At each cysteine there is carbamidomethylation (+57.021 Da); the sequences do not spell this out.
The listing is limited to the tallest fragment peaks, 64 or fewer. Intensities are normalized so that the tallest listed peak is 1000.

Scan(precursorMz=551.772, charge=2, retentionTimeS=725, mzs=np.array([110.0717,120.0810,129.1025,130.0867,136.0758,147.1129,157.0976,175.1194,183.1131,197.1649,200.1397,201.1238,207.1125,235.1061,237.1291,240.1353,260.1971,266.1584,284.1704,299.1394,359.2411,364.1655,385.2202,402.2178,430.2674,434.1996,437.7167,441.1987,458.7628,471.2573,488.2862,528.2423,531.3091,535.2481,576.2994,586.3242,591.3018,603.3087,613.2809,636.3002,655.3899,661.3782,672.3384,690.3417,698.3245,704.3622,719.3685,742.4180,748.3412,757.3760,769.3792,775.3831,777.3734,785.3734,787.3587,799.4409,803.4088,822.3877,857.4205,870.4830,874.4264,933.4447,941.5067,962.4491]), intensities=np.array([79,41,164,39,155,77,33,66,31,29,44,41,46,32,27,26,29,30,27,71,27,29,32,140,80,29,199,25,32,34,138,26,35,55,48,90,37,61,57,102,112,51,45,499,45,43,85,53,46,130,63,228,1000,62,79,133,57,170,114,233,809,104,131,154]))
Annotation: y1 (175.1194); y3 (359.2411); y4 (488.2862); y5 (603.3087); y6 (690.3417); y7 (777.3734); y8 (874.4264); y8^2 (437.7167); y4-17 (471.2573); a2 (201.1238)
Plausible peptides: {"IDPSSDEAIR": 0.99}
Modifications: none
Formula: C45H75N13O19
Calculated mass: 1101.5302 Da
Share of listed intensity explained: 42%
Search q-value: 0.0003
Source protein: Uncharacterized protein (PPAR00522_LOCUS15713, A0A7S0V7U5)
Residues: 527-536
Measured neutral mass: 1101.529 Da
Order taken from the database: I1-D2, A8-I9

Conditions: The sample was taken from Polytomella sp. SAG 198.80. The proteins had been digested by trypsin. Spectra were acquired on Q Exactive HF.